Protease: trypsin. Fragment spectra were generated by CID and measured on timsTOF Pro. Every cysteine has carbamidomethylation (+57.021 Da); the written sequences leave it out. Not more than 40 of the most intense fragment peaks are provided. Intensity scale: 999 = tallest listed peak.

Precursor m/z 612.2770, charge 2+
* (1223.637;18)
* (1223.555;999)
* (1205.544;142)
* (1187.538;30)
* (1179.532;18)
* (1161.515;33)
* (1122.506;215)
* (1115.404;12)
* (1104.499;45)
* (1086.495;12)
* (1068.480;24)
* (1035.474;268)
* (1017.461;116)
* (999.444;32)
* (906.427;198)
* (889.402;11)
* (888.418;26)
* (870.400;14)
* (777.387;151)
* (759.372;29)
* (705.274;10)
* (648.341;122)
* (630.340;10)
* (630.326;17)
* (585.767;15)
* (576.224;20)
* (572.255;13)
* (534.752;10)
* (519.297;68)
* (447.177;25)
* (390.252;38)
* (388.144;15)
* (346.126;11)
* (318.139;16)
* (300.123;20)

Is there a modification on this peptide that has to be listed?
No, none.

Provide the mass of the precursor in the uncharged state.
It is 1222.539 Da, since (m/z − 1.00728) × 2 gives that value.

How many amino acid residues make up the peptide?
The peptide has 10 residues.

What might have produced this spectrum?
TSEEEEESKR
Estimated confidence: 99%
Next best: none

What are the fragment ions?
parent: 1223.555
y8: 1035.474
y9: 1122.506
y7: 906.427
y6: 777.387
y5: 648.341
y8-H2O: 1017.461
y4: 519.297
y9-H2O: 1104.499
y3: 390.252
y6-H2O: 759.372
y7-H2O: 888.418
b4: 447.177
b3-H2O: 300.123
b5: 576.224
y5-H2O: 630.326
y7-NH3: 889.402
b6: 705.274

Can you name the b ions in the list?
b4, b5 and b6.